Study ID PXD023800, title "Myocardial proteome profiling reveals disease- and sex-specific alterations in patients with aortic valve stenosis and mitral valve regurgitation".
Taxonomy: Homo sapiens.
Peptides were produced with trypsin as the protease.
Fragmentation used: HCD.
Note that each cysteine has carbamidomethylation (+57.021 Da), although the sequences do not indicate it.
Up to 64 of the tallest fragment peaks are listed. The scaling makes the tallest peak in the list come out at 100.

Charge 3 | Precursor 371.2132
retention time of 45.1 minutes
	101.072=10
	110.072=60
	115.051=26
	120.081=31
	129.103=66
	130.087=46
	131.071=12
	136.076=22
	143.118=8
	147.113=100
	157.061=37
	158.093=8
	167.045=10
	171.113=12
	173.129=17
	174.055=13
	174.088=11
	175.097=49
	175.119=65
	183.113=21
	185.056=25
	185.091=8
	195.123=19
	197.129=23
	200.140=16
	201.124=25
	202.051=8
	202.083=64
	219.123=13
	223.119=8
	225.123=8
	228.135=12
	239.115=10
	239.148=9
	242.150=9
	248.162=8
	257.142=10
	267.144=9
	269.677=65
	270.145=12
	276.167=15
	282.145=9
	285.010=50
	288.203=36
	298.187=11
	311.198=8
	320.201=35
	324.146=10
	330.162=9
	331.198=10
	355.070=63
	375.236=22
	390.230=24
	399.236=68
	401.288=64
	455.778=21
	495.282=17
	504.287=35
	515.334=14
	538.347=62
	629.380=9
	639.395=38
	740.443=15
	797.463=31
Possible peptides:
1. SNLGTTHLLR 99%
PTMs: none
Bond coverage: 8 of 9
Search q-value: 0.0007
Measured neutral mass: 1110.618 Da
Cleavage: one end was not made by the enzyme
Matched peaks: [(175.119, "y1"), (288.203, "y2"), (401.288, "y3"), (538.347, "y4"), (269.677, "y4++"), (639.395, "y5"), (320.201, "y5++"), (740.443, "y6"), (797.463, "y7"), (399.236, "y7++"), (455.778, "y8++"), (202.083, "b2"), (158.093, "y1-NH3"), (311.198, "y5-H2O++"), (390.230, "y7-H2O++"), (504.287, "y9-NH3++"), (185.056, "b2-NH3"), (174.088, "a2"), (143.118, "internal LG-CO"), (171.113, "internal LG"), (200.140, "internal NL-CO"), (228.135, "internal NL"), (239.115, "internal TH"), (110.072, "Imm-H")]